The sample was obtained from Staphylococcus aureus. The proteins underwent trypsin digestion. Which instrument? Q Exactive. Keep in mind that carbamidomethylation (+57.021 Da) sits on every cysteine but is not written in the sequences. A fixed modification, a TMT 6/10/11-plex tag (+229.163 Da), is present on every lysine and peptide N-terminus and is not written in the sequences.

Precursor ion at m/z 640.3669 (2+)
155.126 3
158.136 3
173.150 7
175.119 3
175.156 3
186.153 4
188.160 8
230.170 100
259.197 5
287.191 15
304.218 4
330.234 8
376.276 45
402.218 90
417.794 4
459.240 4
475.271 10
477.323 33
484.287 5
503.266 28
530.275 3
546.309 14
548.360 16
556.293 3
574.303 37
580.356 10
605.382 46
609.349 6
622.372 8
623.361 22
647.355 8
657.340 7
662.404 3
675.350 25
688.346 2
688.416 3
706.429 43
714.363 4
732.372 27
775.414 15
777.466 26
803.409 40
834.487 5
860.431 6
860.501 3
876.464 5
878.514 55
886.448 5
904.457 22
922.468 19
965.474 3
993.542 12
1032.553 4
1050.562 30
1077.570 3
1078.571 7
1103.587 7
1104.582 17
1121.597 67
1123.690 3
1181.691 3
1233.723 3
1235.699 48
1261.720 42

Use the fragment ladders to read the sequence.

The precursor's neutral mass is 1278.719 Da, given m/z 640.3669 and charge 2+.

y series | from C-terminus | start H2O + H+ (19.018):
y1 376.276: +357.258 = K(+229.16)
y2 477.323: +101.047 = T
y3 548.360: +71.037 = A
y4 605.382: +57.022 = G
y5 706.429: +101.047 = T
y6 777.466: +71.037 = A
y7 878.514: +101.048 = T
y8 993.542: +115.028 = D
Spacing between the final y ion and MH+: 286.18 = G with the terminal +229.16

b ions read from the N-terminal end; the starting point is a proton (1.007):
b1 287.191: +286.184 = G with the terminal +229.16
b2 402.218: +115.027 = D
b3 503.266: +101.048 = T
b4 574.303: +71.037 = A
b5 675.350: +101.047 = T
b6 732.372: +57.022 = G
b7 803.409: +71.037 = A
b8 904.457: +101.048 = T
Delta (MH+ - H2O - last b): 357.26 = K(+229.16)

The peptide comes out as GDTATGATK, calculated mass 1278.719 Da.

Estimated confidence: secure
Assigned peaks: 230.170 is tag ion, 259.197 is a1+, 287.191 is b1+, 376.276 is y1+, 402.218 is b2+, 475.271 is a3+, 477.323 is y2+, 503.266 is b3+, 546.309 is a4+, 548.360 is y3+, 556.293 is b4-H2O+, 574.303 is b4+, 605.382 is y4+, 647.355 is a5+, 657.340 is b5-H2O+, 675.350 is b5+, 688.416 is y5-H2O+, 706.429 is y5+, 714.363 is b6-H2O+, 732.372 is b6+, 775.414 is a7+, 777.466 is y6+, 803.409 is b7+, 860.501 is y7-H2O+, 876.464 is a8+, 878.514 is y7+, 886.448 is b8-H2O+, 904.457 is b8+, 993.542 is y8+